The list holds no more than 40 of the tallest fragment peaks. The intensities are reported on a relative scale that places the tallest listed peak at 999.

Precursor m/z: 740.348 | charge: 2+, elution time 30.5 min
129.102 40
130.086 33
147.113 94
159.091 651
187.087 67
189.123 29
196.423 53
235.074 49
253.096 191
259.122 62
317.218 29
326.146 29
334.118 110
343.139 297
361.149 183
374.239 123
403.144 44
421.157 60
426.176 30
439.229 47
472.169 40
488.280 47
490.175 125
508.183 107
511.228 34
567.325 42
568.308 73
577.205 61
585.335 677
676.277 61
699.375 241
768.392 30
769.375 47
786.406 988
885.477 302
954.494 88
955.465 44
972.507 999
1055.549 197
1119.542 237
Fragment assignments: 972.507 -> y10+ | 786.406 -> y8+ | 585.335 -> y6+ | 159.091 -> imm W | 885.477 -> y9+ | 343.139 -> b3-H2O+ | 699.375 -> y7+ | 1119.542 -> y11+ | 1055.549 -> y11-CH4SO+ | 361.149 -> b3+ | 490.175 -> b4-H2O+ | 374.239 -> y4+ | 334.118 -> int WM[Oxidation] | 508.183 -> b4+ | 147.113 -> y1+ | 954.494 -> y10-H2O+ | 568.308 -> y6-NH3+ | 577.205 -> b5-H2O+ | 676.277 -> b6-H2O+ | 235.074 -> int M[Oxidation]S | 488.280 -> y5+ | 769.375 -> y8-NH3+ | 439.229 -> int PNGGI | 129.102 -> y1-H2O+ | 130.086 -> y1-NH3+ | 768.392 -> y8-H2O+ | 317.218 -> y3+ | 326.146 -> int NPN
Putative peptide: SSWM[Oxidation]SVSNPNGGIK
Reliability: 0.99
PTMs: oxidation on M4
Formula: C62H98N18O22S
Monoisotopic mass: 1478.6824 Da
Intensity explained: 90%
Backbone bonds with an ion: 10 of 13
Organism: Sordaria macrospora
Observed mass: 1478.681 Da
Residues whose order the peaks leave open: S1-W3, G12-I13

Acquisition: Sampled organism(s): Sordaria macrospora. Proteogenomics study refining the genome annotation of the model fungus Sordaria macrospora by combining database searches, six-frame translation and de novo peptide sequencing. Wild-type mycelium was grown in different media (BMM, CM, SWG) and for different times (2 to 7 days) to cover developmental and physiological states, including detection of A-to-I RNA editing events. Conditions of this sample: strain: R19027 (wild type); genotype: wild type; genome: PRJNA391581; material: mycelium; time: 7 days; medium: BMM liquid medium; method: trypsin digestion, pH 8. enzyme=trypsin.